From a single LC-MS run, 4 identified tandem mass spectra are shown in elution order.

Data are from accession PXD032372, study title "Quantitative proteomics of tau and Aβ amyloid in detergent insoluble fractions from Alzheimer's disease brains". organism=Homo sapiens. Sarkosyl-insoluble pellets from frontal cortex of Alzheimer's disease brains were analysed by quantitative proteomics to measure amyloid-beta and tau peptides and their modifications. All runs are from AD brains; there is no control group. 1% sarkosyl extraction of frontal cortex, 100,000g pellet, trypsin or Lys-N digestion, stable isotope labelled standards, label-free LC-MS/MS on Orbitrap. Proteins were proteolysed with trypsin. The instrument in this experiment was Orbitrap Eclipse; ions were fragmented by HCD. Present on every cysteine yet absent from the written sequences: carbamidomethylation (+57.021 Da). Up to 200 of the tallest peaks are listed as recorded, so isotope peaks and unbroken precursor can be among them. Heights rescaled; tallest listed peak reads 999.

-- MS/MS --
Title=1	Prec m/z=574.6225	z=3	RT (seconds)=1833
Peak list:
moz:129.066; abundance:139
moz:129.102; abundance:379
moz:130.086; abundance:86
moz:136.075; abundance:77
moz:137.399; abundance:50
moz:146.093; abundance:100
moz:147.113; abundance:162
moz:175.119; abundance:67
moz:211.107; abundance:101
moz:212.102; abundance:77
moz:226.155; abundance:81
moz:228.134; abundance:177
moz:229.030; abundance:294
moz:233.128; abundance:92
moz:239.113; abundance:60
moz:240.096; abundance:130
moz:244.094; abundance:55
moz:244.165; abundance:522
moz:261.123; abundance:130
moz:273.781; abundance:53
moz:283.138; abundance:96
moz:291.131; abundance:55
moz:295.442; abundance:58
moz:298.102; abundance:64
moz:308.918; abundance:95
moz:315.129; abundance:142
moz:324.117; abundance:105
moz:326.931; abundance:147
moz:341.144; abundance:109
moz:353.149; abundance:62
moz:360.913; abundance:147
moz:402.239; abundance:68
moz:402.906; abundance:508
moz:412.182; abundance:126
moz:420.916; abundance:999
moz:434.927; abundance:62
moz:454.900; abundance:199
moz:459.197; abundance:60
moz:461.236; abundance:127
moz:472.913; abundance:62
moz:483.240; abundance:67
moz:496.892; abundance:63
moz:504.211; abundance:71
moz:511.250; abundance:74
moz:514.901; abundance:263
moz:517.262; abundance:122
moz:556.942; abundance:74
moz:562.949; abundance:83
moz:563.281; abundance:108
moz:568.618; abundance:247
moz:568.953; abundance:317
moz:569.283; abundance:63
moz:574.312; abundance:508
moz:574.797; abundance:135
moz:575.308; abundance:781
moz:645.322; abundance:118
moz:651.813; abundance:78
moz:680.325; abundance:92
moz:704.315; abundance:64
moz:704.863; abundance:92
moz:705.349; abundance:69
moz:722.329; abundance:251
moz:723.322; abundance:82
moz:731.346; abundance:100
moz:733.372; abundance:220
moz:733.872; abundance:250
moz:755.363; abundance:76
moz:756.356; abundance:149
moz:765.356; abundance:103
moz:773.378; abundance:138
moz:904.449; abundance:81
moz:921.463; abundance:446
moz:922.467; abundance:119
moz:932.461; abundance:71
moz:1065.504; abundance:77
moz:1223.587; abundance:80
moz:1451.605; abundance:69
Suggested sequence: QQGPGRDPLQQDGTPK (confidence 0.99)
Chemical formula: C71H116N24O26; Monoisotopic mass: 1720.8493 Da; Observed mass: 1720.846 Da
Annotation: 129.10 = y1-H2O, 130.09 = y1-NH3, 147.11 = y1, 212.10 = internal GPG, 226.16 = y2-H2O, 239.11 = b2-H2O, 240.10 = b2-NH3, 244.17 = y2, 283.14 = internal QGP, 402.24 = y4, 517.26 = y5, 568.62 = prec-H2O 3+, 568.95 = prec-NH3 3+, 569.28 = prec-NH3 3+ M+1, 645.32 = y6, 651.81 = b12-H2O 2+, 680.33 = b13-H2O 2+, 704.86 = y13 2+, 722.33 = b7-NH3, 731.35 = b14-NH3 2+, 733.37 = y14 2+, 733.87 = y14 2+ M+1, 755.36 = y7-H2O, 756.36 = y7-NH3, 773.38 = y7, 932.46 = b9-NH3

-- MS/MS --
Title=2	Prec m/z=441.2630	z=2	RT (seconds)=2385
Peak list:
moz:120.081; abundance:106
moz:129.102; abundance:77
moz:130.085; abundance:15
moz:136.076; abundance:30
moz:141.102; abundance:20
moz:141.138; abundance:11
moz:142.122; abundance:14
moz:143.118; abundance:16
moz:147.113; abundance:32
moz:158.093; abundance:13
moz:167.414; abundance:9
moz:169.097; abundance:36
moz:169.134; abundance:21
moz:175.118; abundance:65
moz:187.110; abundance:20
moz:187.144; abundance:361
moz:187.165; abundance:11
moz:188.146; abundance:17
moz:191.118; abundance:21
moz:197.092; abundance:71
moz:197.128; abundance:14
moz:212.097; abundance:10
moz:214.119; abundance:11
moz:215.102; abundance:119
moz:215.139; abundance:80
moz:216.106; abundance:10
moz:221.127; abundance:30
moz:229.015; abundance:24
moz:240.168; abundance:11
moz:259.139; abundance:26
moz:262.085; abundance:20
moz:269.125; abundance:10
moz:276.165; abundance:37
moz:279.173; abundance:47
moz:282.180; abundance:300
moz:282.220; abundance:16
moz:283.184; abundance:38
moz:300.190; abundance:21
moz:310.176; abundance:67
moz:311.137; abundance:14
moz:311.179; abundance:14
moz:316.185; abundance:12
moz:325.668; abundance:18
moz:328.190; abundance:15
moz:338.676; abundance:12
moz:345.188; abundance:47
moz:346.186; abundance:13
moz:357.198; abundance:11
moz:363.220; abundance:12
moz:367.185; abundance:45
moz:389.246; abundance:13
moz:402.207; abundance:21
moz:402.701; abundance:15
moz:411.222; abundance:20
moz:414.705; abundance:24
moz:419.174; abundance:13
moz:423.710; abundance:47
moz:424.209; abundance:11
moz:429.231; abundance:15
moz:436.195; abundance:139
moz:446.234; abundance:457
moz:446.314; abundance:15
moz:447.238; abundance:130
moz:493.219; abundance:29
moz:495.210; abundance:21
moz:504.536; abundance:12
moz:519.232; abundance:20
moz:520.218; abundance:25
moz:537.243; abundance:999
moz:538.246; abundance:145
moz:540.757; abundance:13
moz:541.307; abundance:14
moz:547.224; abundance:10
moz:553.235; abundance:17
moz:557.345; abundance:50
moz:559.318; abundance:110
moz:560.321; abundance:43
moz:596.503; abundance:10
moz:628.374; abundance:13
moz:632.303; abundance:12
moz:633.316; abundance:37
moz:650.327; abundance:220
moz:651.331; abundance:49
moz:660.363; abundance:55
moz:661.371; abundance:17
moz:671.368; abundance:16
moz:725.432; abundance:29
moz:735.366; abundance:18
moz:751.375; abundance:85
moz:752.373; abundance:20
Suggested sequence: GVPAPAITR (confidence 0.90)
Chemical formula: C39H68N12O11; Monoisotopic mass: 880.5131 Da; Observed mass: 880.511 Da
Annotation: 129.10 = a2, 158.09 = y1-NH3, 175.12 = y1, 259.14 = y2-NH3, 276.17 = y2, 279.17 = y5 2+, 363.22 = y7 2+, 389.25 = y3, 557.35 = y5, 628.37 = y6, 725.43 = y7

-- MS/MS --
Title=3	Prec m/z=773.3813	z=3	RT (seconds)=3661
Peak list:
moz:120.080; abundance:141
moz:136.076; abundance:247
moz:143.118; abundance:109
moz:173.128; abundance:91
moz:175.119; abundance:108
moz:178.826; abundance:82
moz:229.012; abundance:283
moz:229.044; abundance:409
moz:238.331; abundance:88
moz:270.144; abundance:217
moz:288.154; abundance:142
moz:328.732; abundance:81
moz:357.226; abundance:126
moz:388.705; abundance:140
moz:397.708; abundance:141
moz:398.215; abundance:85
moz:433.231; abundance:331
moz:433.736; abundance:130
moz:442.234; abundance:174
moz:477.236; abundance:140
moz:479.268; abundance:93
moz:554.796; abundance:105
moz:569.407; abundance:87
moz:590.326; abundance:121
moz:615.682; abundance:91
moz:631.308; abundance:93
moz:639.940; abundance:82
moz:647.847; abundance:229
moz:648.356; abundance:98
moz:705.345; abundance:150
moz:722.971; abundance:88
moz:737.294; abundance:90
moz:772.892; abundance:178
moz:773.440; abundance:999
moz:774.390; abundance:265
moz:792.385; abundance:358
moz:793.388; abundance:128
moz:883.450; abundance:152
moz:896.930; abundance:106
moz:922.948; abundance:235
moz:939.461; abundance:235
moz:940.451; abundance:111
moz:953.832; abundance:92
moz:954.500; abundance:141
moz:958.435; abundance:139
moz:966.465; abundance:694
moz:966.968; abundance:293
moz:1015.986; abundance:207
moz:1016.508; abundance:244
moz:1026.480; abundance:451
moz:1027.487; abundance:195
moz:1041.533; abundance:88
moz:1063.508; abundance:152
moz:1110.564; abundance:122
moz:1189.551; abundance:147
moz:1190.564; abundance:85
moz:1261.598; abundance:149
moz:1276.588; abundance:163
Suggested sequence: SSIVSNSSFDSVPVSLHDERR (confidence 0.90)
Chemical formula: C97H156N30O36; Monoisotopic mass: 2317.1299 Da; Observed mass: 2317.122 Da
Annotation: 120.08 = immonium F, 175.12 = y1, 270.14 = b3-H2O, 288.15 = b3, 554.80 = y9 2+, 647.85 = y11 2+, 922.95 = y16 2+, 966.47 = y17 2+, 966.97 = y17 2+ M+1, 1063.51 = b20-H2O 2+
Apparently also in the isolation window: RLSPPSSSAASSYSFSDLNSTR (3+), giving 357.23 = b3, 590.33 = y5, 792.39 = y7, 954.50 = b10, 1026.48 = y9, 1041.53 = b11, 1189.55 = y10, 1276.59 = y11

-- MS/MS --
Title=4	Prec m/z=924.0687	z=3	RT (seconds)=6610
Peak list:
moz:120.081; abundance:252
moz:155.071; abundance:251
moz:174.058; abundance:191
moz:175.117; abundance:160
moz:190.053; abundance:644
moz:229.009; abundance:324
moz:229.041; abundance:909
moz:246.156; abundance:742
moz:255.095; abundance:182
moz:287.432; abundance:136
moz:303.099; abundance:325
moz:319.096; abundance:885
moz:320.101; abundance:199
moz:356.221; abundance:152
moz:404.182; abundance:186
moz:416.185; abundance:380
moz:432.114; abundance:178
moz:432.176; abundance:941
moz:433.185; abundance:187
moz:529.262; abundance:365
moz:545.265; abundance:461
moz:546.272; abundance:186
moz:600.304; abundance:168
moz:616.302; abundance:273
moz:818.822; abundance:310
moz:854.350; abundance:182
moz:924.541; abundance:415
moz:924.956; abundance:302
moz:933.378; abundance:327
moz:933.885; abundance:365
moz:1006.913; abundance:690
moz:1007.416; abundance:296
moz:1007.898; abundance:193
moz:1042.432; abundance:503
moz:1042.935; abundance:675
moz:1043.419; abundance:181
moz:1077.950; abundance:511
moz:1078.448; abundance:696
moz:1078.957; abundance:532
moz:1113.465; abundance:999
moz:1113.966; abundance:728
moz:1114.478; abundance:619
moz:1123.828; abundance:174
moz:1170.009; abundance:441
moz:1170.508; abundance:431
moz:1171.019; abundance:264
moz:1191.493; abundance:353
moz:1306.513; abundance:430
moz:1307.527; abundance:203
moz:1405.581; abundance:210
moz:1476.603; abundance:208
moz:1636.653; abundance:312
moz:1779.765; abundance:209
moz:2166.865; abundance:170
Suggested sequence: [Acetyl]-M[Oxidation]ELLAAAFSAACAVDHDSSTSESDAR (confidence 0.99)
Chemical formula: C112H176N32O46S2; Monoisotopic mass: 2769.1858 Da; Observed mass: 2769.184 Da
Annotation: 120.08 = immonium F, 175.12 = y1, 190.05 = b1, 246.16 = y2, 255.10 = b2-CH4SO, 319.10 = b2, 320.10 = b2 M+1, 404.18 = a3, 432.18 = b3, 545.27 = b4, 546.27 = b4 M+1, 616.30 = b5, 818.82 = y15 2+, 854.35 = y16 2+, 933.38 = y18 2+, 933.89 = y18 2+ M+1, 1006.91 = y19 2+, 1007.42 = y19 2+ M+1, 1042.43 = y20 2+, 1042.94 = y20 2+ M+1, 1077.95 = y21 2+, 1078.45 = y21 2+ M+1, 1078.96 = y21 2+ M+2, 1113.47 = y22 2+, 1113.97 = y22 2+ M+1, 1114.48 = y22 2+ M+2, 1170.01 = y23 2+, 1170.51 = y23 2+ M+1, 1171.02 = y23 2+ M+2, 1191.49 = y11, 1306.51 = y12, 1307.53 = y12 M+1, 1405.58 = y13, 1476.60 = y14, 1636.65 = y15